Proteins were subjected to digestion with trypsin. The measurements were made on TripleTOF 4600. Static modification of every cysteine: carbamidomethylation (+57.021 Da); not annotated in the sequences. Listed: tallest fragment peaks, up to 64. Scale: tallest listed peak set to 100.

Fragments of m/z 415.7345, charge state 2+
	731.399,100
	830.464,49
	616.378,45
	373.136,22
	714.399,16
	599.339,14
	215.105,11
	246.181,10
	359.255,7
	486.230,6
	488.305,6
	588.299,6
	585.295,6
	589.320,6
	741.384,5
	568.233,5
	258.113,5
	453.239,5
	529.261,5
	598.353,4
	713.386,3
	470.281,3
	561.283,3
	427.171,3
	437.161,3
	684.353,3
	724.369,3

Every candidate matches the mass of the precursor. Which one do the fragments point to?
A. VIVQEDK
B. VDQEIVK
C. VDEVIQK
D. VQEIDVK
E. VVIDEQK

VDQEIVK (B). Totals of matched b and y ions: 2 for A, 7 for B, 4 for C, 4 for D and 2 for E.

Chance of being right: 99%
Fragment annotation:
  215.105 b2
  246.181 y2
  258.113 internal QE
  373.136 internal DQE
  488.305 y4
  585.295 b5
  598.353 y5-H2O
  599.339 y5-NH3
  616.378 y5
  684.353 b6
  713.386 y6-H2O
  731.399 y6
  830.464 precursor